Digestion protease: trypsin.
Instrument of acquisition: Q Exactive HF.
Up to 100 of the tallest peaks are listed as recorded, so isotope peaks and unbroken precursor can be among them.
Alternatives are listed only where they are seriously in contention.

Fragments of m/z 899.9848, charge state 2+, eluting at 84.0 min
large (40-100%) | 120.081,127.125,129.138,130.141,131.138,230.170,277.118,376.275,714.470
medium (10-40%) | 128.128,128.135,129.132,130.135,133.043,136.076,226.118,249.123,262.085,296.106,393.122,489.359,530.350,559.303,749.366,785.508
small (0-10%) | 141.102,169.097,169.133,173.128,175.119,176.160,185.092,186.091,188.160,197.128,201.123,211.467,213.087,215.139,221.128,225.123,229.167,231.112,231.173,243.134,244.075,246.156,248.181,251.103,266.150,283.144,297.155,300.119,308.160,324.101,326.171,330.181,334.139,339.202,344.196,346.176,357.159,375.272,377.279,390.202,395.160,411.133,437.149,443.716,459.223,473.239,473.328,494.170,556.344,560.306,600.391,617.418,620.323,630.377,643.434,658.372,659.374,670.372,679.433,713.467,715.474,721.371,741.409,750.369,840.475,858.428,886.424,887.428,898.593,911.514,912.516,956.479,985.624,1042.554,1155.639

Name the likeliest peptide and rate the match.
1. FELTC[+57.0215]YSLAPQIK[+229.1629]	99%

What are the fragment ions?
714.470 (y4) | 131.138 (reporter) | 230.170 (intact tag) | 130.141 (reporter) | 129.138 (reporter) | 127.125 (reporter) | 376.275 (y1) | 120.081 (immonium F) | 277.118 (b2) | 128.135 (reporter) | 489.359 (y2) | 128.128 (reporter) | 249.123 (a2) | 129.132 (reporter) | 785.508 (y5) | 226.118 (int PQ) | 136.076 (immonium Y) | 130.135 (reporter) | 393.122 (int C[+57.0215]YS-H2O) | 262.085 (int TC[+57.0215]) | 296.106 (int C[+57.0215]Y-CO) | 133.043 (immonium C(cam)) | 215.139 (int LT) | 617.418 (y3) | 324.101 (int C[+57.0215]Y) | 985.624 (y7) | 411.133 (int C[+57.0215]YS) | 390.202 (b3) | 197.128 (int LT-H2O) | 600.391 (y3-NH3) | 141.102 (int AP-CO) | 715.474 (y4 13C) | 225.123 (int EL-H2O) | 473.239 (b4-H2O) | 201.123 (int SL) | 339.202 (int PQI) | 231.173 (intact tag 13C) | 244.075 (int TC[+57.0215]-H2O) | 377.279 (y1 13C) | 243.134 (int EL) | 173.128 (int SL-CO) | 251.103 (int YS) | 297.155 (int APQ) | 169.097 (int AP)

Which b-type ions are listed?
b2 and b3.